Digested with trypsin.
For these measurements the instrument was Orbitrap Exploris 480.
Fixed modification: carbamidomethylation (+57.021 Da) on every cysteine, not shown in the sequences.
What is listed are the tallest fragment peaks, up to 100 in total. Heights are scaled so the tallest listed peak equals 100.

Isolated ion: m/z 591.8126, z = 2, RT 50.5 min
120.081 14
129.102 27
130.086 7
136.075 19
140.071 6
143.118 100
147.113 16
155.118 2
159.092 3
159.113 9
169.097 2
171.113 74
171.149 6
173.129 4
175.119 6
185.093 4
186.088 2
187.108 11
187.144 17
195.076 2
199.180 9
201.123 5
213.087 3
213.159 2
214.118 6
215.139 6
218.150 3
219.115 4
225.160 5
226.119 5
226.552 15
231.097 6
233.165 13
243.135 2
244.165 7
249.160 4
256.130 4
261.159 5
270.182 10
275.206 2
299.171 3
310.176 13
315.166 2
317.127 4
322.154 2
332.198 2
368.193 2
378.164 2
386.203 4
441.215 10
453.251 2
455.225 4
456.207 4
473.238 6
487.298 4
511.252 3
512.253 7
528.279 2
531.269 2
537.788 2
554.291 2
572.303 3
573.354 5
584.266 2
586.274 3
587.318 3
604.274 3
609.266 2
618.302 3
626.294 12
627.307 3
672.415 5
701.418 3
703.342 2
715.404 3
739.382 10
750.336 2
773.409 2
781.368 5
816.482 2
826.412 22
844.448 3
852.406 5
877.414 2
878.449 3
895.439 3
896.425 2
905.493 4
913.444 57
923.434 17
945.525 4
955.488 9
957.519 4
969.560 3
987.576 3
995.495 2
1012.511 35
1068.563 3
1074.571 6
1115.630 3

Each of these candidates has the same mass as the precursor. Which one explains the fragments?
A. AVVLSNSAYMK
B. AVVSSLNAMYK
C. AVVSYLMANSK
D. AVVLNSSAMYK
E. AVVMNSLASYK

(B)

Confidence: almost certain, 99%
Annotated peaks: 147.113 y1; 310.176 y2; 441.215 y3; 512.253 y4; 626.294 y5; 739.382 y6; 826.412 y7; 913.444 y8; 1012.511 y9; 171.113 b2; 270.182 b3; 129.102 y1-18; 130.086 y1-17; 609.266 y5-17; 895.439 y8-18; 896.425 y8-17; 995.495 y9-17; 143.118 a2; 159.113 int(VS-28); 169.097 int(VS-18); 173.129 int(SL-28); 186.088 int(NA); 187.108 int(VS); 201.123 int(SL); 299.171 int(LNA); 315.166 int(SLN); 317.127 int(NAM); 386.203 int(SLNA); 136.075 immonium Y